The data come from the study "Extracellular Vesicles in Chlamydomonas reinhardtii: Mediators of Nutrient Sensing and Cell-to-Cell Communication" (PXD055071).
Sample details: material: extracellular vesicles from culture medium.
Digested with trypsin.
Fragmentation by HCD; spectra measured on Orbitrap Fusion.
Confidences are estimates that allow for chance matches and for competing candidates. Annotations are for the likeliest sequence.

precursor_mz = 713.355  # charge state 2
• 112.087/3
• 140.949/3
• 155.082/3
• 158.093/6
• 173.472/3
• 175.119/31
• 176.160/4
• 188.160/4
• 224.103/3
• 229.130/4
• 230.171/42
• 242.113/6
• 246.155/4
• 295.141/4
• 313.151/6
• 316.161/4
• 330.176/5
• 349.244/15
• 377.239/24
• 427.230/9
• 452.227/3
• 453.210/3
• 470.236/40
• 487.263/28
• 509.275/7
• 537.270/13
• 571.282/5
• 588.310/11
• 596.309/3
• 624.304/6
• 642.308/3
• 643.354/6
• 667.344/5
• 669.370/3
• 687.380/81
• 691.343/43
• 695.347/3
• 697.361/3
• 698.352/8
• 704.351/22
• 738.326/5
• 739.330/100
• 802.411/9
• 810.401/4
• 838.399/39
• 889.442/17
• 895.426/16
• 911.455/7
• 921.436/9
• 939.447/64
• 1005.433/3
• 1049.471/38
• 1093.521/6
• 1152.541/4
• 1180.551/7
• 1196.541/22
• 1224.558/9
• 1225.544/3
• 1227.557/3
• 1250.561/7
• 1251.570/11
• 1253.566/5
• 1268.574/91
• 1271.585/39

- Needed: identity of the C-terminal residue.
  Arginine (R)

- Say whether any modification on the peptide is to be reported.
  Yes. Modification entry: a TMT 6/10/11-plex tag on the N-terminus and carbamidomethylation on C2.

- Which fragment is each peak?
  175.119 = y1 +R, 246.155 = y2 +A, 487.263 = y5 +PGS, 588.310 = y6 +T, 687.380 = y7 +V, 802.411 = y8 +D, 889.442 = y9 +S, 1049.471 = y10 +C(cam), 377.239 = b1 +(tmt)-F, 537.270 = b2 +C(cam), 624.304 = b3 +S, 739.330 = b4 +D, 838.399 = b5 +V, 939.447 = b6 +T, 1093.521 = b8 +PG, 1180.551 = b9 +S, 158.093 = y1-NH3, 229.130 = y2-NH3, 316.161 = y3-NH3, 470.236 = y5-NH3, 571.282 = y6-NH3, 669.370 = y7-H2O, 921.436 = b6-H2O, 349.244 = a1, 509.275 = a2, 596.309 = a3, 810.401 = a5, 911.455 = a6, 704.351 = parent-H2O++, 155.082 = int(PG), 224.103 = int(PGS-H2O), 242.113 = int(PGS), 313.151 = int(PGSA), 112.087 = immonium R-NH3, 230.171 = tag ion

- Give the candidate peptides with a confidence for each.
  (tmt)-FC(cam)SDVTPGSAR
Match confidence: 99%

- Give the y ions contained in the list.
  y1, y2, y5, y6, y7, y8, y9 and y10.